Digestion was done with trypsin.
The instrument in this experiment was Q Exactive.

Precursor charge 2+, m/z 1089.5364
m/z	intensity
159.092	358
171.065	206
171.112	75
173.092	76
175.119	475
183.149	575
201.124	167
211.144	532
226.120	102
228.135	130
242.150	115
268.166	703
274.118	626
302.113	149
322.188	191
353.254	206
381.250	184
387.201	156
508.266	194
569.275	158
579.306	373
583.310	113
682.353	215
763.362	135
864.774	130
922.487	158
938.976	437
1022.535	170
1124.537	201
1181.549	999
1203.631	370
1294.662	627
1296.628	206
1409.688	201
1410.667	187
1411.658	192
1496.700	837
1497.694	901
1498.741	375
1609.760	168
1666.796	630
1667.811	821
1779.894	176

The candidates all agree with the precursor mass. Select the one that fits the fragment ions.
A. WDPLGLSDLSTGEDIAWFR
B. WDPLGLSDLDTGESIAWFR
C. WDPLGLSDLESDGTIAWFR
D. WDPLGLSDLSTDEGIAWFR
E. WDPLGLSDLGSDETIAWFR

Answer: E
Totals of matched b and y ions: 15 for A, 15 for B, 15 for C, 15 for D and 17 for E.

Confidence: 0.90
Peak annotations: 159.092 [imm W], 171.112 [int(LG)], 175.119 [y1+], 183.149 [int(PL-CO)], 201.124 [int(LS)], 211.144 [int(PL)], 268.166 [int(PLG)], 274.118 [a2+], 302.113 [b2+], 322.188 [y2+], 381.250 [int(PLGL)], 508.266 [y3+], 569.275 [b5+], 579.306 [y4+], 583.310 [int(PLGLSD)], 682.353 [b6+], 922.487 [y7+], 938.976 [y17++], 1124.537 [y9+], 1181.549 [y10+], 1294.662 [y11+], 1409.688 [y12+], 1496.700 [y13+], 1497.694 [y13+ isotope], 1609.760 [y14+], 1666.796 [y15+], 1667.811 [y15+ isotope], 1779.894 [y16+]